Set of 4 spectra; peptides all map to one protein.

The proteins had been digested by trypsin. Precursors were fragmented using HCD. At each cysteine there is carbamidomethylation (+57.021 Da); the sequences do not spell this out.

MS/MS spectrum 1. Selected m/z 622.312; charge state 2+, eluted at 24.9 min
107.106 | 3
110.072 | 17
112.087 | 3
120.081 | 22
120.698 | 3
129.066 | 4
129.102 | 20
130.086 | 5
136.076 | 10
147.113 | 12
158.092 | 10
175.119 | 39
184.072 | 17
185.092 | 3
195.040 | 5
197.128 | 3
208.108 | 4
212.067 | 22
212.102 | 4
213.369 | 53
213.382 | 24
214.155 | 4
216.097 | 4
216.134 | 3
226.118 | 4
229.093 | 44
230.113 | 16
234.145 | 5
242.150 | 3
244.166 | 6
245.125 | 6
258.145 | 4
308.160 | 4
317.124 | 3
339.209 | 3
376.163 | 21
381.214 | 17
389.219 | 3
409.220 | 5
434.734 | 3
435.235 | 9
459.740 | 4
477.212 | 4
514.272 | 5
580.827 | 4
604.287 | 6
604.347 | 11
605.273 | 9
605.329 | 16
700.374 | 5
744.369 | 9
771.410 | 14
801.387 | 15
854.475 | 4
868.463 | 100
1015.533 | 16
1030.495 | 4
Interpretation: NNFPASVHTTR
Assignment confidence: 99%
Peak labels: 110.07 -> immonium H, 112.09 -> immonium R-17, 120.08 -> immonium F, 158.09 -> y1-17, 175.12 -> y1, 212.07 -> b2-17, 229.09 -> b2, 258.15 -> ASV internal, 376.16 -> b3, 434.73 -> y8(2+), 514.27 -> y4, 700.37 -> y6, 771.41 -> y7, 868.46 -> y8, 1015.53 -> y9

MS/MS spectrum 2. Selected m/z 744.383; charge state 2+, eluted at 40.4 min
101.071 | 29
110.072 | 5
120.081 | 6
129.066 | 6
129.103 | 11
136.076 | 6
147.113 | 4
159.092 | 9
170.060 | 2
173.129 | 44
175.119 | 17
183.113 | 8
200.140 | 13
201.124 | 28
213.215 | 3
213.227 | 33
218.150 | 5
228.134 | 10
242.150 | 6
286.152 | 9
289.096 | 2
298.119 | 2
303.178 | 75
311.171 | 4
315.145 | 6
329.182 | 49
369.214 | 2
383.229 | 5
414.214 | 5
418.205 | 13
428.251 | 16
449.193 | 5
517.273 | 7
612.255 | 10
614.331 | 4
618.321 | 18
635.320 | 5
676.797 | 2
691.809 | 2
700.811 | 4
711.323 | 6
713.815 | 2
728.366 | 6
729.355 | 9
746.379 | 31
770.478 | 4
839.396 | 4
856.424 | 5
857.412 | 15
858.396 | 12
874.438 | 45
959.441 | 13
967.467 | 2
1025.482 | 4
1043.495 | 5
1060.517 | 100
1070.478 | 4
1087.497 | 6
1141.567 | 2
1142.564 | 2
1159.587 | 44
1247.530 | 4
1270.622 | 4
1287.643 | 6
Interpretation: SLQVWQQTVDQR
Assignment confidence: 99%
Peak labels: 101.07 -> immonium Q, 159.09 -> immonium W, 173.13 -> a2, 175.12 -> y1, 183.11 -> b2-18, 200.14 -> QV-28 internal, 201.12 -> b2, 228.13 -> QV internal, 242.15 -> LQ internal, 286.15 -> y2-17, 303.18 -> y2, 311.17 -> b3-18, 315.15 -> WQ internal, 329.18 -> b3, 414.21 -> QVW internal, 418.21 -> y3, 428.25 -> b4, 517.27 -> y4, 614.33 -> b5, 618.32 -> y5, 635.32 -> y10-18(2+), 728.37 -> y6-18, 729.36 -> y6-17, 746.38 -> y6, 856.42 -> y7-18, 857.41 -> y7-17, 874.44 -> y7, 1043.50 -> y8-17, 1060.52 -> y8, 1141.57 -> y9-18, 1142.56 -> y9-17, 1159.59 -> y9, 1270.62 -> y10-17, 1287.64 -> y10

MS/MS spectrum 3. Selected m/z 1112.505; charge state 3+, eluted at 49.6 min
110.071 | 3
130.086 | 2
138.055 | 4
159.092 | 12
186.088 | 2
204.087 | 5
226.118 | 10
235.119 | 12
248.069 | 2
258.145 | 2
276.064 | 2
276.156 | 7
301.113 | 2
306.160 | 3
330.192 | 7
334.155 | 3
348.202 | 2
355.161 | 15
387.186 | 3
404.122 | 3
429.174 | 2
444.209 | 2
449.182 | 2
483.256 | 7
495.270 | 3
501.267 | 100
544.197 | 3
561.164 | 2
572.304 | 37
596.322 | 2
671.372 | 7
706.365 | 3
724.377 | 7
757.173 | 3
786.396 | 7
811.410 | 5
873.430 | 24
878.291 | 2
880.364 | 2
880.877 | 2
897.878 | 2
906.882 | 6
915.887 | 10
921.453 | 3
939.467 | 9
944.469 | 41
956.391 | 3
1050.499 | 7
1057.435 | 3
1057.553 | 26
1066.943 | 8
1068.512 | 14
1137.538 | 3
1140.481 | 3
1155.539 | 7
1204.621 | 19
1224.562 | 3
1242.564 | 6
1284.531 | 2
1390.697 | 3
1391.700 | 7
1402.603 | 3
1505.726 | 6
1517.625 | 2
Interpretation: HPLFTQSQESSCDQNADWFIASDVAPQEK
Assignment confidence: 99%
Peak labels: 110.07 -> immonium H, 130.09 -> y1-17, 159.09 -> immonium W, 186.09 -> NA internal, 226.12 -> PQ internal, 235.12 -> b2, 248.07 -> SC internal, 258.15 -> y2-18, 276.06 -> CD internal, 276.16 -> y2, 301.11 -> NAD internal, 306.16 -> WF-28 internal, 330.19 -> b3-18, 334.16 -> WF internal, 348.20 -> b3, 355.16 -> PQE internal, 387.19 -> y3-17, 404.12 -> CDQ internal, 429.17 -> DQNA internal, 449.18 -> DWF internal, 483.26 -> y4-18, 495.27 -> b4, 501.27 -> y4, 572.30 -> y5, 596.32 -> b5, 671.37 -> y6, 706.37 -> b6-18, 724.38 -> b6, 786.40 -> y7, 811.41 -> b7, 873.43 -> y8, 880.36 -> b15(2+), 906.88 -> b16-18(2+), 915.89 -> b16(2+), 921.45 -> b8-18, 939.47 -> b8, 944.47 -> y9, 1050.50 -> b9-18, 1057.44 -> b18-18(2+), 1057.55 -> y10, 1068.51 -> b9, 1137.54 -> b10-18, 1155.54 -> b10, 1204.62 -> y11, 1224.56 -> b11-18, 1242.56 -> b11, 1390.70 -> y12, 1402.60 -> b12, 1505.73 -> y13, 1517.63 -> b13

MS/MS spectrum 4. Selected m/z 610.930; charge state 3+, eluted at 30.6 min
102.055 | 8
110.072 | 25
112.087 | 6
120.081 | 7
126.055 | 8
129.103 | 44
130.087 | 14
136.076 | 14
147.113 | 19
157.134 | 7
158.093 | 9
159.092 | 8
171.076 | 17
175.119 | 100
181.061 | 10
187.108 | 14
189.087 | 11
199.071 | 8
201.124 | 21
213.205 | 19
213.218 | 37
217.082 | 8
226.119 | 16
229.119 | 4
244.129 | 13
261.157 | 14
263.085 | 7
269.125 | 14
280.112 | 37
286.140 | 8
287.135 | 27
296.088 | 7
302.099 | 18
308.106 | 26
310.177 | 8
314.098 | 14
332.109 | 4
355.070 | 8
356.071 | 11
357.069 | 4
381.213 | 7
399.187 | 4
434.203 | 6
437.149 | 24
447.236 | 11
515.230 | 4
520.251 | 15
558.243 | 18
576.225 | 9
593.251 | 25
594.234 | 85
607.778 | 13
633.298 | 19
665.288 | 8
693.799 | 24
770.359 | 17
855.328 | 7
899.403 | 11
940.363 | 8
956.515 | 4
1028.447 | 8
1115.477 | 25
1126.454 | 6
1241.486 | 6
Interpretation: ESDLGDVSEEHGEWNK
Assignment confidence: 99%
Peak labels: 102.06 -> a1, 110.07 -> immonium H, 129.10 -> y1-18, 130.09 -> y1-17, 147.11 -> y1, 159.09 -> immonium W, 189.09 -> a2, 199.07 -> b2-18, 217.08 -> b2, 244.13 -> y2-17, 261.16 -> y2, 286.14 -> DLG internal, 314.10 -> b3-18, 332.11 -> b3, 447.24 -> y3, 558.24 -> y9(2+), 607.78 -> y10(2+), 633.30 -> y5, 665.29 -> y11(2+), 693.80 -> y12(2+), 770.36 -> y6, 899.40 -> y7, 1028.45 -> y8, 1115.48 -> y9

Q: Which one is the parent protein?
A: Centrosomal protein of 97 kDa (CEP97, Q8IW35, Homo sapiens).

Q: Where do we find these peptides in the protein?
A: NNFPASVHTTR (366-376), SLQVWQQTVDQR (634-645), HPLFTQSQESSCDQNADWFIASDVAPQEK (665-693), ESDLGDVSEEHGEWNK (745-760).

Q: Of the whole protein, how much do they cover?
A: Coverage: 68 of 865 residues, 8%.